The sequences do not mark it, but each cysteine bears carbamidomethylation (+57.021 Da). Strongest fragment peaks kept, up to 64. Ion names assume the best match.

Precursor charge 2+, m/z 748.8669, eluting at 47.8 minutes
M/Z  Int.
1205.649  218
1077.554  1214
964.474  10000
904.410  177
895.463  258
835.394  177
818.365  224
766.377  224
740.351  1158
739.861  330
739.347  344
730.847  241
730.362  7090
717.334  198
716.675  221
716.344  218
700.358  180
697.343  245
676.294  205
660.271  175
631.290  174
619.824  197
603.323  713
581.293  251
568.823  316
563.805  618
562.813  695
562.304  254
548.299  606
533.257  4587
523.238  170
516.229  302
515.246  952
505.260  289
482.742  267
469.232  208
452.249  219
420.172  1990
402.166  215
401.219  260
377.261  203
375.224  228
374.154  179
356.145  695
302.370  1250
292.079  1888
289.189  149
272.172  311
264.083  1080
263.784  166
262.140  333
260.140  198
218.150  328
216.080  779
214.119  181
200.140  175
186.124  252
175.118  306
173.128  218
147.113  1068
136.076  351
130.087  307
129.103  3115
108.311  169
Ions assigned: y1 at 147.113, y2 at 218.150, y3 at 289.189, y4 at 452.249, y5 at 581.293, y7 at 766.377, y9 at 964.474, y9++ at 482.742, y10 at 1077.554, y11 at 1205.649, y11++ at 603.323, b2 at 292.079, b3 at 420.172, b4 at 533.257, b9++ at 523.238, y1-H2O at 129.103, y1-NH3 at 130.087, y2-H2O at 200.140, b3-H2O at 402.166, b4-H2O at 515.246, b4-NH3 at 516.229, b11-H2O++ at 631.290, a2 at 264.083, a4 at 505.260, prec-H2O++ at 739.861, prec-NH3++ at 740.351, MK internal at 260.140, PTGQEY internal at 676.294, immonium Y at 136.076
Best match: CMKIPTGQEYAAK
Posterior probability: 99%
Alternative assignments: nothing close
Modifications: only the fixed ones | Molecular formula: C64H105N17O20S2 | Cleavages seen: 9 of 12 | Protein: Calcium/calmodulin-dependent protein kinase type II subunit delta (CAMK2D, Q13557) | Position in protein: 31-43 | Species: Homo sapiens | Observed mass: 1495.719 Da | Order not fixed by the main ion series: C1-M2, P5-T6, G7-Q8

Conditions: Sample origin: Homo sapiens. Proteolysis was carried out with trypsin. The fragments were produced by HCD.